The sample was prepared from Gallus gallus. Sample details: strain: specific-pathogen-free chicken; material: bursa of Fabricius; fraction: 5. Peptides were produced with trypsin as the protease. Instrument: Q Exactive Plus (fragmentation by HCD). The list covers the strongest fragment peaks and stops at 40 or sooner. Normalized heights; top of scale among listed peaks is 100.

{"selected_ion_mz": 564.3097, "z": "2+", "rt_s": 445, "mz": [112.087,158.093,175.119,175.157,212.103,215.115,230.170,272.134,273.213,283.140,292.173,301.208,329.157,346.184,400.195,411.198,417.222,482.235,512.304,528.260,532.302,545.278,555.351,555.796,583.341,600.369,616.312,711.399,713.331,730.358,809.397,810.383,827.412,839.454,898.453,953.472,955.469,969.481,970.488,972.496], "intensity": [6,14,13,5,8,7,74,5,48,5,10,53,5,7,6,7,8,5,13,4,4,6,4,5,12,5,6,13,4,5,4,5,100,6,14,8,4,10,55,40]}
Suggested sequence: (+229.16)-APNAQAGGGR, 99%
Modifications: a TMT 6/10/11-plex tag on the N-terminus
Formula: C43[13C]4H79N16[15N]O15
Monoisotopic mass: 1126.6046 Da
Precursor mass error: +0.2 ppm
Intensity explained: 73%
Protein's organism: Gallus gallus
Observed mass: 1126.605 Da
Stretches of unproven order: none
Fragment assignments: 175.119 = y1, 346.184 = y4, 417.222 = y5, 545.278 = y6, 616.312 = y7, 730.358 = y8, 827.412 = y9, 301.208 = b1, 512.304 = b3, 583.341 = b4, 711.399 = b5, 839.454 = b7, 158.093 = y1-NH3, 215.115 = y2-NH3, 272.134 = y3-NH3, 329.157 = y4-NH3, 400.195 = y5-NH3, 528.260 = y6-NH3, 713.331 = y8-NH3, 810.383 = y9-NH3, 273.213 = a1, 555.796 = prec-NH3++, 212.103 = int. PN, 283.140 = int. PNA, 411.198 = int. PNAQ, 482.235 = int. PNAQA, 112.087 = imm(R-NH3), 230.170 = intact tag